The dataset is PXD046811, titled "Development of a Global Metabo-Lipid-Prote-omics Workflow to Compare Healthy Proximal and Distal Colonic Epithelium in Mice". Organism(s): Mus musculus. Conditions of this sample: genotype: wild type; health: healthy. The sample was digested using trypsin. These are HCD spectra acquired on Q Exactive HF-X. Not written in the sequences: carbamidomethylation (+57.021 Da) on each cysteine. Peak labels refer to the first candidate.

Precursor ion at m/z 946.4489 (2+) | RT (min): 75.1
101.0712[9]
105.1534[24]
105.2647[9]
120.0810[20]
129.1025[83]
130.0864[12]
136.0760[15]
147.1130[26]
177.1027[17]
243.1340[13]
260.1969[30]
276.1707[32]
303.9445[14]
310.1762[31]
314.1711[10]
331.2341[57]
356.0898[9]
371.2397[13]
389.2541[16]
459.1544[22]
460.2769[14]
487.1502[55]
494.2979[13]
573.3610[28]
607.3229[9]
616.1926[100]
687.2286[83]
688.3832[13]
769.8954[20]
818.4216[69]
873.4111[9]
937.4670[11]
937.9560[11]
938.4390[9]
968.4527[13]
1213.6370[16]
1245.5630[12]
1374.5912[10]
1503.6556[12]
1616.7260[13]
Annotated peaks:
147.1130 → y1
310.1762 → y2
494.2979 → y4
968.4527 → y8
1245.5630 → y10
1374.5912 → y11
1503.6556 → y12
1616.7260 → y13
276.1707 → b2
389.2541 → b3
129.1025 → y1-H2O
130.0864 → y1-NH3
120.0810 → immonium F
136.0760 → immonium Y
Ranking:
#1 FKLEENYNMNDALYK	0.99
Error: +0.6 ppm | Intensity explained: 31% | Backbone bonds with an ion: 8 of 14